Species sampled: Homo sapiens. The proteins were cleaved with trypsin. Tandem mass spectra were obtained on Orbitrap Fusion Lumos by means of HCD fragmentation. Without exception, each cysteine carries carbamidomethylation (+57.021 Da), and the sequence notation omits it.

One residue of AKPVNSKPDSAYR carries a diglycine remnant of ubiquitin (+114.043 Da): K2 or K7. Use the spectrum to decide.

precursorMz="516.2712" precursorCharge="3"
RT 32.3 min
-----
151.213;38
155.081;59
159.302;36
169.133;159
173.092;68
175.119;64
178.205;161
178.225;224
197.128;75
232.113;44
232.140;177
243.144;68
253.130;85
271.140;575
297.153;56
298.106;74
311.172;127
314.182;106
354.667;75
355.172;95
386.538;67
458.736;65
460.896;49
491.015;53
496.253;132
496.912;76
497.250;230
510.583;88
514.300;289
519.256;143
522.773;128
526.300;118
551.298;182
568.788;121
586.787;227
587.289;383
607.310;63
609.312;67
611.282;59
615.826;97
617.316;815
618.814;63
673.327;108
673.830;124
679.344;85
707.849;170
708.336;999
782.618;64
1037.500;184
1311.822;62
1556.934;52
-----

b2 at 314.182, y10^2 at 568.788 and y11^2 at 617.316 will fit K2 but will not fit K7. site: K2 | peptide: AK(+114.04)PVNSKPDSAYR.

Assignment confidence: very strong
Ions assigned: 708.34 (y6); 617.32 (y11^2); 1037.50 (y9); 519.26 (y9^2); 496.25 (y4); 311.17 (PVN internal); 568.79 (y10^2); 526.30 (PVNSK internal); 314.18 (b2); 354.67 (y6^2); 175.12 (y1); 611.28 (y5); 297.15 (b2-NH3)